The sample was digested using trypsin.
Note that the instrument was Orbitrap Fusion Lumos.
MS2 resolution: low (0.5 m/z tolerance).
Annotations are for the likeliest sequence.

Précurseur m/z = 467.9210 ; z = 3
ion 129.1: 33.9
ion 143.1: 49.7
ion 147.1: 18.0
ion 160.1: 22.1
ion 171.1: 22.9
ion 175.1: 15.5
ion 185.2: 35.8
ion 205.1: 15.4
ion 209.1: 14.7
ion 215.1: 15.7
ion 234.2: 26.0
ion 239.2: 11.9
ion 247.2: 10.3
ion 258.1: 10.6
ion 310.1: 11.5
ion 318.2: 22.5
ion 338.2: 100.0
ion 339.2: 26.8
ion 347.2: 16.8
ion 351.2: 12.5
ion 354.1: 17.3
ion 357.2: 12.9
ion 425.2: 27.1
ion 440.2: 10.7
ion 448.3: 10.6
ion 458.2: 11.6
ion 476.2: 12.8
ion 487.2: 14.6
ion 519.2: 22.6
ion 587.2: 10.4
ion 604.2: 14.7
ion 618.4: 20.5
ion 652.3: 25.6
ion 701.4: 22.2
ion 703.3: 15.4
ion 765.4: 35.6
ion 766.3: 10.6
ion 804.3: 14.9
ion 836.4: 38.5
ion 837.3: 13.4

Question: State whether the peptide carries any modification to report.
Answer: No, nothing to report.

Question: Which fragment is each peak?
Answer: 175.1 (y1 +R), 338.2 (y2 +Y), 652.3 (y5 +AKD), 765.4 (y6 +I), 836.4 (y7 +A), 487.2 (y8 2+ +H), 185.2 (a2), 310.1 (b6-H2O 2+ or b3-H2O), 766.3 (y6 M+1), 837.3 (y7 M+1)

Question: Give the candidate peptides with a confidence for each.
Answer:
1. LVDTHAIAKDYR [99%]

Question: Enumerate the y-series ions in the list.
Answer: y1, y2, y5, y6, y7 and y8.

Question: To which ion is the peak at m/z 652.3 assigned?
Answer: At m/z 652.3 the ion is y5, which denotes the last 5 residues (AKDYR), charge 1+.

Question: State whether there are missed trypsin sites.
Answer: Missed cleavage count: 1; located after K9.